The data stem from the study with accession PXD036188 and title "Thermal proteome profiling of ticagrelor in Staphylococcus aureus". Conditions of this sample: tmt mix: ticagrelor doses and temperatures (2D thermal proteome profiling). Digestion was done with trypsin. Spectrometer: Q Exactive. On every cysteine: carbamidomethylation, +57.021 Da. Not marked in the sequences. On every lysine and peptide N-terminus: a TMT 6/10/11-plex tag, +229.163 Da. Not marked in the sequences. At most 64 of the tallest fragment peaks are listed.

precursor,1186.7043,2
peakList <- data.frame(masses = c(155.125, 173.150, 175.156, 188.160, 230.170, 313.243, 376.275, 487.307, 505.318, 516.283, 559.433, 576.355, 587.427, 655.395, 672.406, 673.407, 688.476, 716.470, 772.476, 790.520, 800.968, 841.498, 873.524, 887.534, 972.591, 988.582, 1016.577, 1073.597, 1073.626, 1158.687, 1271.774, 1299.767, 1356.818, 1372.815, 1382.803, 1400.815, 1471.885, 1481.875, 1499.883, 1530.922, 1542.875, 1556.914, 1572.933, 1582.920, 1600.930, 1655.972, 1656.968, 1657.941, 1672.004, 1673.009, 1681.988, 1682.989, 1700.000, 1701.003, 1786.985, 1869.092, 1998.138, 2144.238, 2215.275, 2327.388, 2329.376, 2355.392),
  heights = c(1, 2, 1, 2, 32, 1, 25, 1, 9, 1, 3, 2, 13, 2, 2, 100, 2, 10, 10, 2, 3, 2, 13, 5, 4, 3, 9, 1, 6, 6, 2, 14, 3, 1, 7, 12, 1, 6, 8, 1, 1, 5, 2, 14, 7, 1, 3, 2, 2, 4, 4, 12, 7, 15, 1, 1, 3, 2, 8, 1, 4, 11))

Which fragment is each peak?
cleaved tag	230.170
y(1)	376.275
y(2)-H2O	487.307
y(2)	505.318
a(1)	559.433
y(3)	576.355
b(1)	587.427
y(4)-H2O	655.395
y(4)	673.407
a(2)	688.476
b(2)	716.470
y(5)	772.476
b(11)++	800.968
b(12)-H2O++	841.498
y(6)	873.524
b(4)	887.534
y(7)	972.591
a(5)	988.582
b(5)	1016.577
b(6)	1073.597
a(8)	1271.774
b(8)	1299.767
y(11)	1356.818
a(9)	1372.815
b(9)-H2O	1382.803
b(9)	1400.815
a(10)	1471.885
b(10)-H2O	1481.875
b(10)	1499.883
a(11)	1572.933
b(11)-H2O	1582.920
b(11)	1600.930
a(12)	1672.004
b(12)-H2O	1681.988
b(12)	1700.000
b(12) 13C	1701.003

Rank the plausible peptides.
KEGNEGLLTVTVPAEK (very high, 99%)

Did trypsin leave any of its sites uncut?
Yes, 1; the enzyme did not cut after K1.

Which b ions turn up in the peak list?
b1, b2, b4, b5, b6, b8, b9, b10, b11 and b12.